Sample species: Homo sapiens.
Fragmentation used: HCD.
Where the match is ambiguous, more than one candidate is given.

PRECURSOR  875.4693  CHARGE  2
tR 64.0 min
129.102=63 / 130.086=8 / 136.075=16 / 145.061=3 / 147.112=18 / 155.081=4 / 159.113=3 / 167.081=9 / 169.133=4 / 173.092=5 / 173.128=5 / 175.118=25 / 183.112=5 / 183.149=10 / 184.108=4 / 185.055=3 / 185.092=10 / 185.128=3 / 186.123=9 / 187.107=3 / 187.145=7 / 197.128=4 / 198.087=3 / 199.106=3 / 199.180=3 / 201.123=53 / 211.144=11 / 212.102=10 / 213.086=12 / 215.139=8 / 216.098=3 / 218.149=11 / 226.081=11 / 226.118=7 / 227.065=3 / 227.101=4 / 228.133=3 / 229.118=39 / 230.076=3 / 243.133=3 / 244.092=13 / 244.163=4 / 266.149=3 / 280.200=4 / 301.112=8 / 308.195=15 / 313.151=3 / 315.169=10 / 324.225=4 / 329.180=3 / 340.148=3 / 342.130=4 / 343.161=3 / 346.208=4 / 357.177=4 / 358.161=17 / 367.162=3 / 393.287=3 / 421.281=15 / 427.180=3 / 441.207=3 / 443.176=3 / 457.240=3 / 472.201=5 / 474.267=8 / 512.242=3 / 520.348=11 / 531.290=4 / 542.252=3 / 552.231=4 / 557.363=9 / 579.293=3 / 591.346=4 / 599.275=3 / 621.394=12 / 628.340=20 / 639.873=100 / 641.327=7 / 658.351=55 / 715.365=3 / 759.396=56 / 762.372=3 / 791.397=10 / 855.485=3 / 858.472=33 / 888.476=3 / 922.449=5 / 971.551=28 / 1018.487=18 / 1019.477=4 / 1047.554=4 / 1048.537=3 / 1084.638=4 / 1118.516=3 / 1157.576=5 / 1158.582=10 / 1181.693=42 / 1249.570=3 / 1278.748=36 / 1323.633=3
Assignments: 639.87 -> y(12)++, 129.10 -> y(1)-H2O, 759.40 -> y(7), 658.35 -> y(6), 201.12 -> a(2), 1181.69 -> y(11), 229.12 -> b(2), 1278.75 -> y(12), 858.47 -> y(8), 971.55 -> y(9), 147.11 -> y(1), 358.16 -> b(3), 308.20 -> int PPL, 421.28 -> int PPLL, 244.09 -> int EN, 621.39 -> int PPLLVT, 520.35 -> int PPLLV, 211.14 -> int PL, 226.08 -> int EN-H2O, 218.15 -> y(2), 183.15 -> int PL-CO, 212.10 -> int NP, 185.09 -> int PS, 167.08 -> int PS-H2O, 130.09 -> y(1)-NH3, 474.27 -> y(4), 215.14 -> int LE-CO, 641.33 -> y(6)-NH3, 472.20 -> b(4), 552.23 -> b(5)-NH3, 324.23 -> int PLL, 1084.64 -> y(10), 184.11 -> int NP-CO, 591.35 -> y(11)++, 357.18 -> int LEN, 346.21 -> y(3), 313.15 -> int PSQ, 216.10 -> int SQ, 329.18 -> y(3)-NH3, 243.13 -> int LE, 457.24 -> y(4)-NH3, 512.24 -> int PSQQA, 340.15 -> b(3)-H2O, 199.11 -> int TP, 762.37 -> b(7)-NH3, 441.21 -> int PSQQ, 198.09 -> int SQ-H2O
Possible peptides:
- DLENPPLLVTPSQQAK 99%
PTMs: none | Molecular formula: C77H128N20O26 | Monoisotopic mass: 1748.9309 Da | Mass error: -3.9 ppm | Explained intensity: 72% | Backbone bonds with an ion: 13 of 15 | From protein: Arginine--tRNA ligase, cytoplasmic (RARS1, P54136) | Protein's organism: Homo sapiens | Residues the ladder does not order: D1-L2, P11-S12